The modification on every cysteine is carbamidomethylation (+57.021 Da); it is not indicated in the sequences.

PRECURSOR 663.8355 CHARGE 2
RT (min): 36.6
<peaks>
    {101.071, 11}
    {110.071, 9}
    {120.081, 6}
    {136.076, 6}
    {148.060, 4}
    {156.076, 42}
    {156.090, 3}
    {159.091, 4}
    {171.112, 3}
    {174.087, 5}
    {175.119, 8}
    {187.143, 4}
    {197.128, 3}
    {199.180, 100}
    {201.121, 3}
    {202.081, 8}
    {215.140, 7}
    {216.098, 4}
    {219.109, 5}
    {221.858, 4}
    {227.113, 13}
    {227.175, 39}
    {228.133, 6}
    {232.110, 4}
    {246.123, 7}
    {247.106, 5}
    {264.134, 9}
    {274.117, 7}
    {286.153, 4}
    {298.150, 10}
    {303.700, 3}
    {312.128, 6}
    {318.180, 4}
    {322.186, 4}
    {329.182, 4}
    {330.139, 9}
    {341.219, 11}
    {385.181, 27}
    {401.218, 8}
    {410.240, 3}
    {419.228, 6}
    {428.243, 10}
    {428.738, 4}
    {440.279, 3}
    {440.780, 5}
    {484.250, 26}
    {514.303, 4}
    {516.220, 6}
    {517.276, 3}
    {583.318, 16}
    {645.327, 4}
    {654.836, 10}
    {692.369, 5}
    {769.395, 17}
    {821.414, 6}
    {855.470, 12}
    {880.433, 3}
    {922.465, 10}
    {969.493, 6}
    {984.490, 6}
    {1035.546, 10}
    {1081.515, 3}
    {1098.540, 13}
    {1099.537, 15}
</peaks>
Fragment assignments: 101.071 is a1 | 120.081 is F immonium | 136.076 is Y immonium | 175.119 is y1 | 264.134 is a2 | 274.117 is b2-H2O | 322.186 is y2 | 654.836 is precursor-H2O 2+ | 692.369 is y5 | 821.414 is y6 | 922.465 is y7 | 1035.546 is y8
Peptide call: QYLTEEQIFR 0.90
PTMs: none
Error: -3.9 ppm
Matched intensity: 15%
Bond coverage: 6 of 9
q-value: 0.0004
Order taken from the database: Q1-Y2, E6-I8

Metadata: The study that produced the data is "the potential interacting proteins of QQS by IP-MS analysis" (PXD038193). The sample was obtained from Arabidopsis thaliana. Sample details: material: anthers; time: flower stage 12-15; genotype: wild type; extract: anti-FLAG immunoprecipitation. Enzyme: trypsin. MS/MS on LTQ, fragmentation by HCD.